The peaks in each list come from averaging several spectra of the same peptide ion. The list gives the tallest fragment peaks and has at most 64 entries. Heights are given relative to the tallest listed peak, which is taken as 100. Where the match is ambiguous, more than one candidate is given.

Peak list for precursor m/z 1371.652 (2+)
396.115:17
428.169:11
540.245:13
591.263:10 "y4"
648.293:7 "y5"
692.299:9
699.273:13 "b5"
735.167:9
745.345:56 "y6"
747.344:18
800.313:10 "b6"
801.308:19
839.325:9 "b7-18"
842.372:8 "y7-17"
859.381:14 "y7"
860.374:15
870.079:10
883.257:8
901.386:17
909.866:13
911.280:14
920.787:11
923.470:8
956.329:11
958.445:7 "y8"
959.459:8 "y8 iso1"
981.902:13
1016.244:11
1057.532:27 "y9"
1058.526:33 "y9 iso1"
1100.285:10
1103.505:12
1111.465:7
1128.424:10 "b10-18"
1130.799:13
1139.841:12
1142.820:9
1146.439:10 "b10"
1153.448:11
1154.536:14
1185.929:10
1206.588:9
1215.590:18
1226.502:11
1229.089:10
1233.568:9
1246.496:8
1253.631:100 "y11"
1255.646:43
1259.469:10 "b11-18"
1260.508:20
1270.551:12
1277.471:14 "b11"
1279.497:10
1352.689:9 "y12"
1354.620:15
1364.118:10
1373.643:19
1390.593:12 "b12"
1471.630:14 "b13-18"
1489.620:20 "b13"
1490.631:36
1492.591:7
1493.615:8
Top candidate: DYFLC(cam)TGMASMLVPVVVNPGEEWK - almost certain, 99%
Modified residues: carbamidomethylation on C5
Chemical formula: C124H188N28O36S3
Bonds covered: 12 of 23

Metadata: The origin of the sample is Zea mays. Fragmented using CID.